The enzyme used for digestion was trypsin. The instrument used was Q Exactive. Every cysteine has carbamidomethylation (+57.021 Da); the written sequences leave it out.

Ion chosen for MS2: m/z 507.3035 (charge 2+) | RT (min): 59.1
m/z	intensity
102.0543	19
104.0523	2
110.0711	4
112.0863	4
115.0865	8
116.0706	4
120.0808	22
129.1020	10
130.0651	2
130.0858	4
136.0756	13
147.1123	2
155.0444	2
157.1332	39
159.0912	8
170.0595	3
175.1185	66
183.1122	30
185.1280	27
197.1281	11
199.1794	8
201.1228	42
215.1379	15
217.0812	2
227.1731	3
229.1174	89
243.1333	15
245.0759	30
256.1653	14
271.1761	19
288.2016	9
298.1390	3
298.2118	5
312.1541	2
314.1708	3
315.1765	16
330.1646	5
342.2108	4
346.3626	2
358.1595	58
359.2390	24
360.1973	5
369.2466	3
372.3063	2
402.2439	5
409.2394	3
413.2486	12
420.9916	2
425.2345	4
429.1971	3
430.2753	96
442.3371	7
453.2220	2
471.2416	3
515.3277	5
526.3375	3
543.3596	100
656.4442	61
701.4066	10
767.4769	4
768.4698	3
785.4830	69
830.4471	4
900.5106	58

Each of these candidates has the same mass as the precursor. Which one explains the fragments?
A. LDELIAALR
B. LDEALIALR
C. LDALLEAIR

It is A, LDELIAALR. How many b and y ions does each candidate match? 11 for A, 9 for B and 6 for C.

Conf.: near certain, 99%
Peak annotations: imm(E) 102.0543, imm(R-NH3) 112.0863, internal IA-CO 157.1332, y(1) 175.1185, internal IA 185.1280, internal LI-CO 199.1794, a(2) 201.1228, internal EL-CO 215.1379, internal DE-CO 217.0812, internal LI 227.1731, b(2) 229.1174, internal EL 243.1333, internal DE 245.0759, internal IAA 256.1653, y(2)-NH3 271.1761, y(2) 288.2016, internal LIA 298.2118, a(3) 330.1646, y(3)-NH3 342.2108, b(3) 358.1595, y(3) 359.2390, internal LIAA 369.2466, y(4)-NH3 413.2486, y(4) 430.2753, b(4) 471.2416, y(5)-NH3 526.3375, y(5) 543.3596, y(6) 656.4442, y(7)-H2O 767.4769, y(7) 785.4830, y(8) 900.5106